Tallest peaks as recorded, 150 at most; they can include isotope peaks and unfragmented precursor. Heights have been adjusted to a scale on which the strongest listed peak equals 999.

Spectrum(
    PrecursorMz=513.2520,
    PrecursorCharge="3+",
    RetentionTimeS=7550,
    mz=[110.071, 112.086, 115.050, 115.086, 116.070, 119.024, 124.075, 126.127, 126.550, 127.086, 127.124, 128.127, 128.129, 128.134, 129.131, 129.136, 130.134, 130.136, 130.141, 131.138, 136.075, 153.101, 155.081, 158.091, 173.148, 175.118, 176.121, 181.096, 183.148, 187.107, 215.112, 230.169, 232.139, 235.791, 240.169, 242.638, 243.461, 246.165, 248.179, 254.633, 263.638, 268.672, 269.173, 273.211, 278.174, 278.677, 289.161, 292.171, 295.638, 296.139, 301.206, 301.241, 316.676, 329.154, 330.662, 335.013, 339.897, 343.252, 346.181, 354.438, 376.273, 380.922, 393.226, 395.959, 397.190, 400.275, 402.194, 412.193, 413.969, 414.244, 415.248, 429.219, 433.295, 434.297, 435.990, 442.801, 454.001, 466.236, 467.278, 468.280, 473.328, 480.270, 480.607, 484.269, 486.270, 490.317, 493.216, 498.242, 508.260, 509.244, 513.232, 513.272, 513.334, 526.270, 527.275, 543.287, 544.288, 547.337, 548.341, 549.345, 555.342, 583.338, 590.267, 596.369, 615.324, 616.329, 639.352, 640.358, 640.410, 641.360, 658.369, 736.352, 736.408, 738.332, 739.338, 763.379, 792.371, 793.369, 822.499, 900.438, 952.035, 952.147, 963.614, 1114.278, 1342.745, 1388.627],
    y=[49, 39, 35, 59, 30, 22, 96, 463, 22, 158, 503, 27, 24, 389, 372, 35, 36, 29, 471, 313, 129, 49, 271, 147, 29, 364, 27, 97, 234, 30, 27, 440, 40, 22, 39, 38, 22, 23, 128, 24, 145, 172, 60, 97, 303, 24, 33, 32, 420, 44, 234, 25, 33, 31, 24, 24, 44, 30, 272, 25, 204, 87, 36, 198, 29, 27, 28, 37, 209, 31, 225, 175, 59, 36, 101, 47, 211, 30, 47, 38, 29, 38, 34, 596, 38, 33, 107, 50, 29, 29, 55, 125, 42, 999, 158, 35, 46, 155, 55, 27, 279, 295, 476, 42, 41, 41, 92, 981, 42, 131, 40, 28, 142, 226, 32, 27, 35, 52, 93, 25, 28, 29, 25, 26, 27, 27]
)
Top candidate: (+229.16)-ANS(+79.97)VGPLPM(+15.99)GGGR
P(correct): 99%
Other possibilities: none in contention
Chemical formula: C58[13C]4H106N18[15N]O22PS; Calculated monoisotopic mass: 1536.7323 Da; Mass error: +1.2 ppm; Backbone bonds with an ion: 10 of 12; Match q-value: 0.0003; Order not shown by the fragments: S3-V4, P6-L7
Marked peaks: y6-CH4SO = 526.270; b5-H3PO4 = 640.358; b3-H3PO4 = 484.269; tag reporter = 127.124; y6 = 590.267; tag reporter = 130.141; tag reporter = 126.127; whole tag = 230.169; y6(2+) = 295.638; tag reporter = 128.134; tag reporter = 129.131; y1 = 175.118; tag reporter = 131.138; b4-H3PO4 = 583.338; y4 = 346.181; internal-GP = 155.081; b1 = 301.206; b5 = 738.332; b2 = 415.248; y9(2+) = 429.219; internal-GP-CO = 127.086; y6-CH4SO+i = 527.275; y1-NH3 = 158.091; y6-CH4SO(2+) = 263.638; y8-CH4SO = 736.408; b5-H3PO4+i = 641.360; y5 = 493.216; a1 = 273.211; y7-CH4SO = 639.352; y6(2+)+i = 296.139; y2 = 232.139; imm R-NH3 = 112.086; tag reporter = 130.134; tag reporter = 129.136; internal-GG = 115.050; y3 = 289.161; b5+i = 739.338; y4-NH3 = 329.154; tag reporter = 130.136; y1+i = 176.121; y2-NH3 = 215.112; tag reporter = 128.127; tag reporter = 128.129

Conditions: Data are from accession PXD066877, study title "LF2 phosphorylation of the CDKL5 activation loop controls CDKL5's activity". The biological source of the sample is Chlamydomonas reinhardtii. The digest was prepared with trypsin. Fragmented by HCD.